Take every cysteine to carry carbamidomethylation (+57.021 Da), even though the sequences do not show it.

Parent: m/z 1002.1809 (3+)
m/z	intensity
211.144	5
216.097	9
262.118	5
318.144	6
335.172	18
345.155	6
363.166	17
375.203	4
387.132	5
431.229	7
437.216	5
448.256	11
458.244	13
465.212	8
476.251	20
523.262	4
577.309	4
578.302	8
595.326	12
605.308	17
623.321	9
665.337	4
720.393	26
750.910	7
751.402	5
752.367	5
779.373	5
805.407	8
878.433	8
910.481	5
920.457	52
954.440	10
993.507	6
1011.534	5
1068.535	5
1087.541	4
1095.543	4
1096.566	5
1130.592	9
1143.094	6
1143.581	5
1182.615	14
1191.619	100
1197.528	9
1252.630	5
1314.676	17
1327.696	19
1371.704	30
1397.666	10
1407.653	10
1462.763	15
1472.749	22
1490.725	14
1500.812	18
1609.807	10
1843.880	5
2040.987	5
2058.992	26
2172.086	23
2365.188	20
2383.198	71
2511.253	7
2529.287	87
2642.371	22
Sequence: TGGFLFPILSQSFHTGPSPIPASAAGAYGR (firm, 99%)
Chemical formula: C139H206N36O39
Calculated mass: 3003.5243 Da
Cleavages seen: 16 of 29
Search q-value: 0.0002
Protein match: ATP-dependent RNA helicase DED1 (SMACR_04056, A0A8S8ZYC0)
Location: 252-281
Protein's organism: Sordaria macrospora
Precursor neutral mass: 3003.521 Da
Peaks accounted for: internal PI 211.144, b3 216.097, internal GGF 262.118, a4 335.172, b4-H2O 345.155, b4 363.166, internal GGFL 375.203, a5 448.256, b5-H2O 458.244, b5 476.251, y5 523.262, a6 595.326, b6-H2O 605.308, b6 623.321, y7 665.337, y8 752.367, y17^2 805.407, y10 920.457, y12 1130.592, y23^2 1143.094, y24-H2O^2 1182.615, y24^2 1191.619, y14 1314.676, y15 1371.704, y16 1472.749, y17 1609.807, y21-H2O 2040.987, y21 2058.992, y22 2172.086, y24-NH3 2365.188, y25-H2O 2511.253, y25 2529.287, y26 2642.371

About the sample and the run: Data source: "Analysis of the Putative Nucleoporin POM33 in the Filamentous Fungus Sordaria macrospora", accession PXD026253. Sample: Sordaria macrospora. Conditions of this sample: material: mycelium; medium: biomalt maize medium (BMM), liquid; time: 3 days growth; extract: anti-TagRFP-T pulldown, in-gel tryptic digest. Proteolysis: trypsin. Spectra from Q Exactive HF. Where isotope peaks gave a fragment's charge, it was converted to its singly charged m/z.